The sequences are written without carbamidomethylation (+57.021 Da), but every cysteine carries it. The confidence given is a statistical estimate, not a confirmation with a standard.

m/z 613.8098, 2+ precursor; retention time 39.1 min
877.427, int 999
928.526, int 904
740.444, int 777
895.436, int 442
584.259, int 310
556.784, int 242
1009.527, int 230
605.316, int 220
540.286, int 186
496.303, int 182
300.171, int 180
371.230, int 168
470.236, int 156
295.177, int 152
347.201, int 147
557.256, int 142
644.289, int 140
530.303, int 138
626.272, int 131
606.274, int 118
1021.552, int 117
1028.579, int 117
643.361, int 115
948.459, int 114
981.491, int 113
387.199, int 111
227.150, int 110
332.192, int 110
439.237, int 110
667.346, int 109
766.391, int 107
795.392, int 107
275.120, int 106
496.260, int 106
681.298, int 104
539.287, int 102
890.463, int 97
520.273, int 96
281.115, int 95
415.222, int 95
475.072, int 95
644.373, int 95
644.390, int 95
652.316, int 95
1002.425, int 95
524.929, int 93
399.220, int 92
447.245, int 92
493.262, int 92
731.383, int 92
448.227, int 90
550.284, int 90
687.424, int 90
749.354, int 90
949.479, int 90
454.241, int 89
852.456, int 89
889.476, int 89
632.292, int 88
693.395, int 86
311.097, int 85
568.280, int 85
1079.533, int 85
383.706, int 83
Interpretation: IDEPEPLTIAE (55%); another sequence or form (45%)
Observed mass: 1225.605 Da
Assignments:
y4-H2O	415.222
b5	584.259
y6	643.361
b6	681.298
b8-H2O	877.427
b8	895.436

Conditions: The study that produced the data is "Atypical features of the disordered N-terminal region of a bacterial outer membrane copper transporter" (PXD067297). Organism(s): Caulobacter vibrioides NA1000. Conditions of this sample: strain: NA1000; medium: PYE. The protein sample was treated with trypsin for digestion. The instrument used was timsTOF Pro.